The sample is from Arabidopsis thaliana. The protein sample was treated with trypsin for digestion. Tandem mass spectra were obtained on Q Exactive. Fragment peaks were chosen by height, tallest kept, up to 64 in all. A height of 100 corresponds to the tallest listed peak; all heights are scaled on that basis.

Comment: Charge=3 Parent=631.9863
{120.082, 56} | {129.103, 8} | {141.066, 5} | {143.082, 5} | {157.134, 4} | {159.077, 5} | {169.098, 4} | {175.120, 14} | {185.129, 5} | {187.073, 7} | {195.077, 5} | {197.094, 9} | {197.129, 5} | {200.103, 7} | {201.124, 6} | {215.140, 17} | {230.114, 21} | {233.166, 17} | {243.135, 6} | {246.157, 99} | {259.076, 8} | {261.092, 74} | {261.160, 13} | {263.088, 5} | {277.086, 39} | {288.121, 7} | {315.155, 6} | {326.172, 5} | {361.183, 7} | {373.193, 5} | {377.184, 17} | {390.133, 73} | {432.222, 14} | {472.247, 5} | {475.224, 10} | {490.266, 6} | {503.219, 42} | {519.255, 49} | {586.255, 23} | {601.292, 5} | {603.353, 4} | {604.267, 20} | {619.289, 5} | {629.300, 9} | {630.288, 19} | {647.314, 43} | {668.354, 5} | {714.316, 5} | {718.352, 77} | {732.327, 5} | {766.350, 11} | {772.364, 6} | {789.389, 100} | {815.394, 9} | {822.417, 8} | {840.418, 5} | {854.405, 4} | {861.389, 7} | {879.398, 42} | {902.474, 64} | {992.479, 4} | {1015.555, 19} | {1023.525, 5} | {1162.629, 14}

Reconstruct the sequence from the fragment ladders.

The precursor at m/z 631.9863, charge 3+, has a neutral mass of 1892.937 Da.

y ions: C-terminus first, starting mass water plus a proton (19.018):
y1 175.120: +156.102 = R
y2 246.157: +71.037 = A
y3 361.183: +115.026 = D
y4 432.222: +71.039 = A
y5 519.255: +87.033 = S
y6 647.314: +128.059 = Q
y7 718.352: +71.038 = A
y8 789.389: +71.037 = A
y9 902.474: +113.085 = L/I
y10 1015.555: +113.081 = L/I
y11 1162.629: +147.074 = F
What remains between the final y ion and the whole peptide (MH+)? 731.32 = a stretch of undetermined residues

b ladder as read from the N-terminus, with a proton (1.007) as the base:
b2 261.092: +260.085 = possibly E + M
b3 390.133: +129.041 = E
b4 503.219: +113.086 = L/I
b5 604.267: +101.048 = T
b6 732.327: +128.060 = Q
b7 879.398: +147.071 = F
b8 992.479: +113.081 = L/I

Together the steps give [260.085]ELTQFLLAAQSADAR, with each open stretch written as its mass. Leu and Ile weigh the same, so both are written L.

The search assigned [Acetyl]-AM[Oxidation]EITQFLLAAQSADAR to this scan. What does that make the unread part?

[Acetyl]-AM[Oxidation] weighs 260.083, for the gap of 260.085.
Calculated mass 1892.930 Da; observed 1892.937 Da.

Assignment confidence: 99%
Ions assigned: 120.082 imm(F), 141.066 int. SA-H2O, 143.082 int. AA, 157.134 int. LA-CO, 159.077 int. SA, 175.120 y1, 185.129 int. LA, 187.073 int. AD, 197.094 b2-CH4SO, 197.129 int. IT-H2O, 200.103 int. AQ, 215.140 int. IT, 230.114 int. TQ, 233.166 int. FL-CO, 243.135 int. EI, 246.157 y2, 259.076 int. M[Oxidation]E-H2O, 261.092 b2, 261.160 int. FL, 277.086 int. M[Oxidation]E, 315.155 y6-H2O²⁺, 361.183 y3, 377.184 int. TQF, 390.133 b3, 432.222 y4, 475.224 a4, 490.266 int. ITQF, 503.219 b4, 519.255 y5, 586.255 b5-H2O, 604.267 b5, 629.300 y6-H2O, 630.288 y6-NH3, 647.314 y6, 714.316 b6-H2O, 718.352 y7, 732.327 b6, 772.364 y8-NH3, 789.389 y8, 815.394 b7-CH4SO, 861.389 b7-H2O, 879.398 b7, 902.474 y9, 992.479 b8, 1015.555 y10, 1162.629 y11